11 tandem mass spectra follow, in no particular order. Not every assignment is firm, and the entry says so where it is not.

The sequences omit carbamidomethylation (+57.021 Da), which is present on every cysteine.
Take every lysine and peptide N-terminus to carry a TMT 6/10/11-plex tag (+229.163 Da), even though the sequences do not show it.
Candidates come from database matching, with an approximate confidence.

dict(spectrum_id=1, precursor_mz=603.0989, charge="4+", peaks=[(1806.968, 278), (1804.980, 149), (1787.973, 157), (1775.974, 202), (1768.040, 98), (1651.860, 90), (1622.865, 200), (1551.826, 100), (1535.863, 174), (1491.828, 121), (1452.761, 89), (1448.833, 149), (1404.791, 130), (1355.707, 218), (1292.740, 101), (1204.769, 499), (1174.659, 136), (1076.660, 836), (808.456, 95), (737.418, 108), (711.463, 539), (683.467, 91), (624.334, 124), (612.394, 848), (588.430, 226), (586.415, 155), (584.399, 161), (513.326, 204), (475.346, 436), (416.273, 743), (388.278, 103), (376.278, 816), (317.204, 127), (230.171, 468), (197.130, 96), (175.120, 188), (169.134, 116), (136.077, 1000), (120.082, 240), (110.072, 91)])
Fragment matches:
y1 +K: 376.278
y2 +V: 475.346
y3 +L: 588.430
y10: 1292.740
y12 +GV: 1448.833
y13 +S: 1535.863
b1 +S: 317.204
b2 +V: 416.273
b3 +P: 513.326
b4 +V: 612.394
b5 +V: 711.463
b11: 1355.707
b12 +P: 1452.761
b13 +V: 1551.826
b14 +A: 1622.865
y9-NH3: 1174.659
a2: 388.278
a4: 584.399
a5: 683.467
VP-CO internal: 169.134
VP internal: 197.130
Imm-Y: 136.077
cleaved tag: 230.171
Leading candidate: SVPVVYSGVTDPVAAQLVK, carrying a sodium ion in place of a proton (+21.982 Da) at an undetermined site (confidence 90%)
Species: Cupriavidus necator

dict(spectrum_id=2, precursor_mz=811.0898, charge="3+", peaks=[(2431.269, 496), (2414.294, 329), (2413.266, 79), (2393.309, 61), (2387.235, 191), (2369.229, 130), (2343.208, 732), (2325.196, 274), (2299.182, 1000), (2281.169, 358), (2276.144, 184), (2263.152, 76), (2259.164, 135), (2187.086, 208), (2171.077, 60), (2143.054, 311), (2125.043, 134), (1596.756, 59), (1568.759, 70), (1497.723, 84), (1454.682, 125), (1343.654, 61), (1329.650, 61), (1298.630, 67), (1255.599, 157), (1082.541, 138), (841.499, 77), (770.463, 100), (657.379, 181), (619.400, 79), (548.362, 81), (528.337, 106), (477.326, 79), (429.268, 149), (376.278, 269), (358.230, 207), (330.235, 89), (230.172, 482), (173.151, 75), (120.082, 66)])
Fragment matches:
y1 +K: 376.278
y2 +T: 477.326
y3 +A: 548.362
y4 +A: 619.400
b1 +Q: 358.230
b2 +A: 429.268
b3 +V: 528.337
b4 +E: 657.379
b5 +I: 770.463
b6 +A: 841.499
a1: 330.235
p: 2431.269
Imm-F: 120.082
cleaved tag: 230.172
Leading candidate: QAVEIAETNFQAAATAATK, carrying a calcium ion in place of two protons (+37.947 Da) at an undetermined site (confidence 90%)
Species: Cupriavidus necator

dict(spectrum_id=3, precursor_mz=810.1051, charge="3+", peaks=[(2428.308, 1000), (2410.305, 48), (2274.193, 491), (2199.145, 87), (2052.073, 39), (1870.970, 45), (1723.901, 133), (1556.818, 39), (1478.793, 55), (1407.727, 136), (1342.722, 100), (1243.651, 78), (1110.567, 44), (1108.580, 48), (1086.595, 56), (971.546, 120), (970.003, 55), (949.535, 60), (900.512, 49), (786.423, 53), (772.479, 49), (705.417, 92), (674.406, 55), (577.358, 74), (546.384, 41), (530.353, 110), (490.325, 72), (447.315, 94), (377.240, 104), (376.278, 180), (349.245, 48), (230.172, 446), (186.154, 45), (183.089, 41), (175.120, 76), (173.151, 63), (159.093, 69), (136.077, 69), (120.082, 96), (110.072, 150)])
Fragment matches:
y1 +K: 376.278
y3 +PG: 530.353
y5 +GS: 674.406
y10: 1243.651
y11 +V: 1342.722
y14 +PFH: 1723.901
y16^2 +SQ: 970.003
y17 +L: 2052.073
b1 +F: 377.240
b2 +L: 490.325
b3 +S: 577.358
b4 +Q: 705.417
b6 +PF: 949.535
b7 +H: 1086.595
b10 +VAE(+21.98): 1407.727
a1: 349.245
p: 2428.308
Imm-H: 110.072
Imm-F: 120.082
cleaved tag: 230.172
Leading candidate: FLSQPFHVAEVFTGSPGK, carrying a sodium ion in place of a proton (+21.982 Da) at an undetermined site (confidence 90%)
Species: Cupriavidus necator

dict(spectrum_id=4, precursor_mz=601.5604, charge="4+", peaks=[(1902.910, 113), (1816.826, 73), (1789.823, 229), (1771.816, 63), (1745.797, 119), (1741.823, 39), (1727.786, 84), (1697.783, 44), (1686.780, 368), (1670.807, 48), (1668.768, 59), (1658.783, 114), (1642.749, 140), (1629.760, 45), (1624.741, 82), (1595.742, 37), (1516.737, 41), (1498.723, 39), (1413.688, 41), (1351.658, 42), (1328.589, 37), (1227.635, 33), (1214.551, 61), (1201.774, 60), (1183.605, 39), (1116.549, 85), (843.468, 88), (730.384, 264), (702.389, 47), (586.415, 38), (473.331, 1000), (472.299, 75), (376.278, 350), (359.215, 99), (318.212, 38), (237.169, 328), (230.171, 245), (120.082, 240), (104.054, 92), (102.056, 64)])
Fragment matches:
y1 +K: 376.278
y2 +P: 473.331
y2^2: 237.169
y3 +L: 586.415
y12: 1413.688
b1 +E: 359.215
b2 +I: 472.299
b4 +EE: 730.384
b5 +L: 843.468
b8 +FAD(+37.95): 1214.551
b13: 1629.760
b14 +G: 1686.780
b14-H2O: 1668.768
a4: 702.389
a14: 1658.783
Imm-E: 102.056
Imm-M: 104.054
Imm-F: 120.082
cleaved tag: 230.171
Leading candidate: EIEELFADGTISGGMLPK + a calcium ion in place of two protons (+37.947 Da) (site open) (confidence 90%)
Species: Cupriavidus necator

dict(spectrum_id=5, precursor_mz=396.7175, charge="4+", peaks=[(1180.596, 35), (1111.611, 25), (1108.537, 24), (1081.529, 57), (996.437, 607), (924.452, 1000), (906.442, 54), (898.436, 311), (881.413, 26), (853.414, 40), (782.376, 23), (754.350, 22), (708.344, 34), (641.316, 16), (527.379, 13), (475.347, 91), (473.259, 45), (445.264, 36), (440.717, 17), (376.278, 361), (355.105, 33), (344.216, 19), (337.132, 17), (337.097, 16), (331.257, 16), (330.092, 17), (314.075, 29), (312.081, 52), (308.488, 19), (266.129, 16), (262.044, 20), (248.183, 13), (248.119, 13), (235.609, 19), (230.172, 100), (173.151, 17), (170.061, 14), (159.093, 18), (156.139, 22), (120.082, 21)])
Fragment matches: no ion series assigned
Leading candidate: none found

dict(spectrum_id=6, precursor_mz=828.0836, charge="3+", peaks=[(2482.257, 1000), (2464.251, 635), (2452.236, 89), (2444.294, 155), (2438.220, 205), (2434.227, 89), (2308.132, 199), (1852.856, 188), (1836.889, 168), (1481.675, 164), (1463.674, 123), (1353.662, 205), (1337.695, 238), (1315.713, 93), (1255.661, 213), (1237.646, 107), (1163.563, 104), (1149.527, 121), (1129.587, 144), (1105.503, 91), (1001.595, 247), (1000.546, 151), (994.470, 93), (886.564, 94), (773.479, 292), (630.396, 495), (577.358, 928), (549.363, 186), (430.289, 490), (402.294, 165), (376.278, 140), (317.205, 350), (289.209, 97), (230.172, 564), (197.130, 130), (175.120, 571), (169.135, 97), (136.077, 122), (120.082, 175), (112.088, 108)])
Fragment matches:
y1 +R: 175.120
y5: 630.396
y9: 1000.546
y10 +E: 1129.587
b1 +S: 317.205
b2 +L: 430.289
b3 +F: 577.358
b5 +PV: 773.479
b6 +I: 886.564
b7 +D: 1001.595
b11: 1353.662
b16: 1852.856
b20: 2308.132
a1: 289.209
a2: 402.294
a3: 549.363
p: 2482.257
PV-CO internal: 169.135
PV internal: 197.130
Imm-R-NH3: 112.088
Imm-F: 120.082
cleaved tag: 230.172
Leading candidate: SLFPVIDAAGDEPSADLLTQR with a calcium ion in place of two protons (+37.947 Da); the site is not settled (confidence 45%); alternatively SIFPVIDAAGDEPSADLLTQR, carrying a calcium ion in place of two protons (+37.947 Da) at an undetermined site (confidence 45%)
Leucine and isoleucine cannot be told apart here.

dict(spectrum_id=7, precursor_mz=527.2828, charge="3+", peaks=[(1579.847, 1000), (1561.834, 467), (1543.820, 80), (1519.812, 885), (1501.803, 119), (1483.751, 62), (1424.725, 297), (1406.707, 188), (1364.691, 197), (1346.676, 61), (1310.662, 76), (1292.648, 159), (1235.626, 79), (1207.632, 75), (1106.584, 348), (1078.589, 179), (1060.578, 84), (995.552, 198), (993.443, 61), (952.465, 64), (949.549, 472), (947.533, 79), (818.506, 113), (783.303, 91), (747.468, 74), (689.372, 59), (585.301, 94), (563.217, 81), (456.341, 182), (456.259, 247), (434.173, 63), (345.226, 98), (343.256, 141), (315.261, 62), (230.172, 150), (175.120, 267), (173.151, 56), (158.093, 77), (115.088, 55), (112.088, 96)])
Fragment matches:
y1 +R: 175.120
y3 +GL: 345.226
b1 +L: 343.256
b2 +I: 456.341
b8: 1106.584
b9 +E: 1235.626
b10 +G: 1292.648
y1-NH3: 158.093
y4-H2O: 456.259
a1: 315.261
a8: 1078.589
a9: 1207.632
p: 1579.847
Imm-R-NH3: 112.088
cleaved tag: 230.172
Leading candidate: LIAPIAMEEGLR and a calcium ion in place of two protons (+37.947 Da), position not fixed by the fragments (confidence 90%)
Species: Cupriavidus necator

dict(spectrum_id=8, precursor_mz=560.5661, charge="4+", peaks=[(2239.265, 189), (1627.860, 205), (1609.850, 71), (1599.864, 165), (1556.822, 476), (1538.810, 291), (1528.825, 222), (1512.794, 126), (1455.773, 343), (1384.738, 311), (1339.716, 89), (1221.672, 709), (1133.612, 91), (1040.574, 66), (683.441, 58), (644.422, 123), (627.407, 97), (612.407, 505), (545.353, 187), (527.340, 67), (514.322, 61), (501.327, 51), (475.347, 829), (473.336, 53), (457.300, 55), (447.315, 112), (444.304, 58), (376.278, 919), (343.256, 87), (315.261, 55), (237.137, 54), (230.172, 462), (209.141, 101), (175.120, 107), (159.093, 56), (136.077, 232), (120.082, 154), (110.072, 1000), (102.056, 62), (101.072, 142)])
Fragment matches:
y1 +K: 376.278
y2 +V: 475.347
y3 +H: 612.407
y4 +A: 683.441
y10: 1339.716
b1 +I: 343.256
b2 +T: 444.304
b3 +T: 545.353
b4 +V: 644.422
b9: 1221.672
b10 +Y: 1384.738
b11 +A: 1455.773
b12 +T: 1556.822
b13 +A: 1627.860
b3-H2O: 527.340
b12-H2O: 1538.810
b13-H2O: 1609.850
a1: 315.261
a12: 1528.825
a13: 1599.864
p: 2239.265
HV-CO internal: 209.141
HV internal: 237.137
Imm-Q: 101.072
Imm-H: 110.072
Imm-Y: 136.077
cleaved tag: 230.172
Leading candidate: ITTVQQAIDYATAHVK and a sodium ion in place of a proton (+21.982 Da), position not fixed by the fragments (confidence 90%)
Species: Cupriavidus necator

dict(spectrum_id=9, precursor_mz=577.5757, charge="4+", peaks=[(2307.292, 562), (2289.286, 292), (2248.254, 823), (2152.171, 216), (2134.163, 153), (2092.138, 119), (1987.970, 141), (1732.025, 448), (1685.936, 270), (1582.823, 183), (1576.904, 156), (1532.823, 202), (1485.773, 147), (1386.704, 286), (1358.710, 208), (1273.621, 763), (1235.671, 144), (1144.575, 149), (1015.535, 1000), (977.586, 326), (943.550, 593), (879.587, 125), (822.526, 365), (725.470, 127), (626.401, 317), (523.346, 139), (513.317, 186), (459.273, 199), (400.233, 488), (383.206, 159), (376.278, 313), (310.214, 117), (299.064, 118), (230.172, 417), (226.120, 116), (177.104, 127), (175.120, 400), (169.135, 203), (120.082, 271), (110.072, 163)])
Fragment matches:
y1 +R: 175.120
y3 +PQ: 400.233
y4 +I: 513.317
y5 +L: 626.401
y6 +V: 725.470
y7 +P: 822.526
b5: 977.586
b7 +EE(+37.95): 1273.621
b8 +I: 1386.704
b9 +V: 1485.773
b10 +P: 1582.823
y3-NH3: 383.206
a8: 1358.710
p: 2307.292
IVP internal: 310.214
Imm-F: 120.082
cleaved tag: 230.172
Leading candidate: AGKFDEEIVPVLIPQR plus a calcium ion in place of two protons (+37.947 Da), site not determined (confidence 90%)
Species: Cupriavidus necator

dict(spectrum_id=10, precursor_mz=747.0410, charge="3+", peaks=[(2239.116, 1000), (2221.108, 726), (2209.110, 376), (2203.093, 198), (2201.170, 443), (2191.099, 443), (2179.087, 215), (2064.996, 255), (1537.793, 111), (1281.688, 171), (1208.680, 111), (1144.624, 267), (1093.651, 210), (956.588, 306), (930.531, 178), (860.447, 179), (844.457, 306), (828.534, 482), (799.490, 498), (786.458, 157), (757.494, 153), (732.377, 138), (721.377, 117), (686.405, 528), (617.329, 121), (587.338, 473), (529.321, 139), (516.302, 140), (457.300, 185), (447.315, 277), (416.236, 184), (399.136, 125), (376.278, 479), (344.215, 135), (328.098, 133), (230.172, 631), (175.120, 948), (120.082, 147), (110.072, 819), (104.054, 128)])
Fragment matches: no ion series assigned
Leading candidate: unknown

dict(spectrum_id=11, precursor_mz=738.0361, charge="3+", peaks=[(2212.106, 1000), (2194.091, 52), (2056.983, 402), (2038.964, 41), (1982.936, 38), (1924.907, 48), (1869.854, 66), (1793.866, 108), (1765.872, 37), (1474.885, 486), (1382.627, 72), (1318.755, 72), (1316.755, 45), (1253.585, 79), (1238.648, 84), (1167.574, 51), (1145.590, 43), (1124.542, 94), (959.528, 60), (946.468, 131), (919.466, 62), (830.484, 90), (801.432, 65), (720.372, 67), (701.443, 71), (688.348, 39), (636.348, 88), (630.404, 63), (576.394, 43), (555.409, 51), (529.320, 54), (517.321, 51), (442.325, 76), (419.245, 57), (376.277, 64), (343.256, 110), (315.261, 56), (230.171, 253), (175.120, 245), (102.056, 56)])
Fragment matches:
y1 +R: 175.120
y3 +MI: 419.245
y6 +ATE: 720.372
y8 +PE: 946.468
y11 +E(+21.98)GV: 1253.585
y12 +E: 1382.627
y17: 1869.854
b1 +L: 343.256
b3 +SS: 517.321
b4 +I: 630.404
b5 +A: 701.443
b6 +E: 830.484
b7 +E: 959.528
b9 +E(+21.98)G: 1167.574
b15: 1793.866
b16 +M: 1924.907
a1: 315.261
a15: 1765.872
p: 2212.106
Imm-E: 102.056
cleaved tag: 230.171
Leading candidate: LSSIAEEEGVPEATEMIR with a sodium ion in place of a proton (+21.982 Da) (unlocalised) (confidence 90%)
Species: Cupriavidus necator

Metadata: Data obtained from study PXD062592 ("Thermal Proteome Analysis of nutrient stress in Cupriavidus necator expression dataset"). The sample comes from Cupriavidus necator H16. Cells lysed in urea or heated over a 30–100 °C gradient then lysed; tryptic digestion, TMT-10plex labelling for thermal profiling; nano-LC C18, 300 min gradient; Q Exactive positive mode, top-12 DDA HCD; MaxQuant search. Digestion protease: trypsin. The spectra were recorded on Q Exactive. These are deconvoluted peaks, so an ion of higher charge, the precursor included, can appear at its 1+ m/z.